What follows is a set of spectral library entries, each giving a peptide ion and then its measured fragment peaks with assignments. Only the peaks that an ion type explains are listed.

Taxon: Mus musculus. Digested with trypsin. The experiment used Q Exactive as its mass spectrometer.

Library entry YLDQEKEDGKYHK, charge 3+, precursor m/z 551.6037
129.103;41 y1-H2O,130.087;10 y1-NH3,136.076;100 Y immonium,147.113;14 y1,249.160;40 a2,266.163;5 y2-H2O,
277.155;6 b2,284.173;9 y2,373.136;3 DQE internal,447.233;5 y3,622.803;7 y10-NH3^2,679.822;7 y11-H2O^2,
688.827;16 y11^2,736.365;5 y12-H2O^2,745.371;7 y12^2,745.875;8 y12^2 M+1,747.379;7 y6,858.407;6 y7-H2O,
876.423;12 y7,1004.509;3 y8
Estimated confidence: high, 99%